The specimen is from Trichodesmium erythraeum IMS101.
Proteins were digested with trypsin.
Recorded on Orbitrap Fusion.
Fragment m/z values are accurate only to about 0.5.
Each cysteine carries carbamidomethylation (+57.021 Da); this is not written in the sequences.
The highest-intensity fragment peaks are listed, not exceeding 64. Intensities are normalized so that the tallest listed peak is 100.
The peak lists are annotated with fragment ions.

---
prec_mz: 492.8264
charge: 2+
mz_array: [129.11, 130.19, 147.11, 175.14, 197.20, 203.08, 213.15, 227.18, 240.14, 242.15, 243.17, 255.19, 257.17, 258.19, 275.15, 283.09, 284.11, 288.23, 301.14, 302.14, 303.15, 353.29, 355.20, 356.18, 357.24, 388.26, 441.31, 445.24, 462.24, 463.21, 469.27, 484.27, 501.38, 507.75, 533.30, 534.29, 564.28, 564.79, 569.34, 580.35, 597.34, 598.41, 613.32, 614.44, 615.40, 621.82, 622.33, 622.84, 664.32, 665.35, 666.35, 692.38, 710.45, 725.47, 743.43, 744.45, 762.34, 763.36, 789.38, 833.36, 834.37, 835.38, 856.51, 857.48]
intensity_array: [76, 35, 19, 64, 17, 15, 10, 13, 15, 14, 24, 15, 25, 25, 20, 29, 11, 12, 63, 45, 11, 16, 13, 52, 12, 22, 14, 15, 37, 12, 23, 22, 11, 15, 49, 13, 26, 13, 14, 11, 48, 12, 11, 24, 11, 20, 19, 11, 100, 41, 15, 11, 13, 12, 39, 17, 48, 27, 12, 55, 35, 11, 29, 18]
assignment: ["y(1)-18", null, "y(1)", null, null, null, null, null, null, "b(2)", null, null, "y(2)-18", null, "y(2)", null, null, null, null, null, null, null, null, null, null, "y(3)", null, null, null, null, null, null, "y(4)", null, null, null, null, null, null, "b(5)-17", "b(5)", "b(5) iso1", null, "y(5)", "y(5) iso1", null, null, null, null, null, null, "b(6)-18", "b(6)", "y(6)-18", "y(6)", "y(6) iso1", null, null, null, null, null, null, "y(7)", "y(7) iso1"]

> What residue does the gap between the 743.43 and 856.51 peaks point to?
Peak-to-peak difference 113.08; matches leucine or isoleucine (L/I), residue mass 113.08.

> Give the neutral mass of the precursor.
Multiplying (m/z − 1.00728) by 2 gives a neutral mass of 983.638 Da.

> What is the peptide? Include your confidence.
KLELLLQK
Reliability: 99%

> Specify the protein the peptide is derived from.
S-methyl-5'-thioadenosine phosphorylase (mtnP, Q10YC7), residues 281 to 288.

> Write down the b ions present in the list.
b2, b5 and b6.